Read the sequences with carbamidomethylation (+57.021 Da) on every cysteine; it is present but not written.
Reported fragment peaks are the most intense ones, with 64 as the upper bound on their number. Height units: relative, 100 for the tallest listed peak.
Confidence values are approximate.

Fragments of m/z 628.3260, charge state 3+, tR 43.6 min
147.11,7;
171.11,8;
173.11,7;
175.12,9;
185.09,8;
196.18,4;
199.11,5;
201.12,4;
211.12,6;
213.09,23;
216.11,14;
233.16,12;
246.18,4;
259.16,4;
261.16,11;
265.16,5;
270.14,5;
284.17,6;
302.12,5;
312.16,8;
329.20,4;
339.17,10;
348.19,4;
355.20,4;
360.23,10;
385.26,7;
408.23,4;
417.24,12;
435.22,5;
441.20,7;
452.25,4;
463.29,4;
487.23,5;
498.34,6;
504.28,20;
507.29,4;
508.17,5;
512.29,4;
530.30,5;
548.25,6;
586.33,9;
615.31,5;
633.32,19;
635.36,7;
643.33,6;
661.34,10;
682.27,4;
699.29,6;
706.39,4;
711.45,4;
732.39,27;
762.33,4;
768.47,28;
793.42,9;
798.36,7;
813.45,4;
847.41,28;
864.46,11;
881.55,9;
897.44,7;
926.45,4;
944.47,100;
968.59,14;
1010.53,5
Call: IFMSTVFIPDVESGNVK (confident, 99%)
Mass error: +0.8 ppm
Backbone bonds with an ion: 9 of 16
From protein: Prolyl endopeptidase (LOC112289886, A0A2K1JRJ6)
Order not shown by the fragments: I1-F2, M3-I8, S13-G14
Marked peaks: {"y1 +K": 147.11, "y2 +V": 246.18, "y3 +N": 360.23, "y5 +SG": 504.28, "y6 +E": 633.32, "y7 +V": 732.39, "y8 +D": 847.41, "y9 +P": 944.47, "b2 +IF": 261.16, "y6-H2O": 615.31, "y9-H2O": 926.45, "b6-H2O": 661.34, "a2": 233.16, "internal PD-CO": 185.09, "internal TV": 201.12, "internal PD": 213.09, "internal PDV": 312.16, "internal TVF": 348.19, "internal STVF": 435.22, "internal PDVE": 441.20}

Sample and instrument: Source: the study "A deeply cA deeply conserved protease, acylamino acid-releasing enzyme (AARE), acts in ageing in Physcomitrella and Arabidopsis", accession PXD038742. Protease for the digest: trypsin. Spectrometer: Q Exactive.